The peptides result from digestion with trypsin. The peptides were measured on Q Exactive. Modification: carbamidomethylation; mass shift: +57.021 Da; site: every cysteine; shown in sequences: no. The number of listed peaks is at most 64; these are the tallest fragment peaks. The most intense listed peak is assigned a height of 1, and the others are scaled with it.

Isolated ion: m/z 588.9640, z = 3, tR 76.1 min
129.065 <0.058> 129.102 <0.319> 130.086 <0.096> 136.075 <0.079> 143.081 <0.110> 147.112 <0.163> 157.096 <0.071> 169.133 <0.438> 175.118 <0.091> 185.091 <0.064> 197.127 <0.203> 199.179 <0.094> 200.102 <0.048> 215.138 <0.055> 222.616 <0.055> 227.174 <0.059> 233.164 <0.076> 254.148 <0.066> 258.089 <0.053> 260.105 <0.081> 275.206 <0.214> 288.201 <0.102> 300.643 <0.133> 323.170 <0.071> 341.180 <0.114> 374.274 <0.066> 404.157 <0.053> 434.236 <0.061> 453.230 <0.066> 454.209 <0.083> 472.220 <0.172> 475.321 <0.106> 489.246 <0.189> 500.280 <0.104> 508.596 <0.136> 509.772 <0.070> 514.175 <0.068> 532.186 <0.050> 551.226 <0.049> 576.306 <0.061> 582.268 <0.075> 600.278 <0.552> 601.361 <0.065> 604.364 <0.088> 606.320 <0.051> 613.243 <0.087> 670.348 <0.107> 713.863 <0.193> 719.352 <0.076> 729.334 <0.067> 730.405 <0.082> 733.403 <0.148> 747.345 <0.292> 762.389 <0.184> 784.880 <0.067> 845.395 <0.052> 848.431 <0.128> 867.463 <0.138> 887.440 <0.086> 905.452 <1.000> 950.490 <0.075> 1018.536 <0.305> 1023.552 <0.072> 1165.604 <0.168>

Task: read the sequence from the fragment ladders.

The precursor ion (m/z 588.9640, charge 3+) has a neutral mass of 1763.870 Da.

y series, read from the C-terminus, starting from water plus a proton (19.018):
y1 147.112: +128.094 = K
y2 275.206: +128.094 = K
y3 374.274: +99.068 = V
y4 475.321: +101.047 = T
y5 604.364: +129.043 = E
y6 733.403: +129.039 = E
y7 848.431: +115.028 = D
y8 905.452: +57.021 = G
y9 1018.536: +113.084 = L/I
y10 1165.604: +147.068 = F
Delta mass, final y ion to intact peptide (MH+): 599.27 = residues not identified by this step

b ions read from the N-terminal end; the starting point is a proton (1.007):
b2 197.127: +196.120 = tentatively P + V, order unknown
b3 254.148: +57.021 = G
b4 341.180: +87.032 = S
b5 472.220: +131.040 = M
b6 600.278: +128.058 = Q
b7 747.345: +147.067 = F

Putting the steps together: (196.120 Da)GSMQFLGDEETVKK. This is not a full sequence. L stands for leucine or isoleucine, which have the same mass.

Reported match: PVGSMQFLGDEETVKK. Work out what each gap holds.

The gap of 196.120 is PV, calculated 196.121.
The whole peptide comes to 1763.876 Da, against 1763.870 measured.

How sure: 99%
Peak assignments: 905.452 [y8], 600.278 [b6], 169.133 [a2], 129.102 [y1-H2O], 1018.536 [y9], 747.345 [b7], 275.206 [y2], 197.127 [b2], 472.220 [b5], 1165.604 [y10], 147.112 [y1], 733.403 [y6], 848.431 [y7], 341.180 [b4], 475.321 [y4], 130.086 [y1-NH3], 604.364 [y5], 887.440 [y8-H2O], 454.209 [b5-H2O], 260.105 [int MQ], 719.352 [a7], 582.268 [b6-H2O], 157.096 [int VG], 323.170 [b4-H2O], 509.772 [y9++], 784.880 [y14++], 729.334 [b7-H2O], 453.230 [y8++], 254.148 [b3], 374.274 [y3], 404.157 [int GSMQ]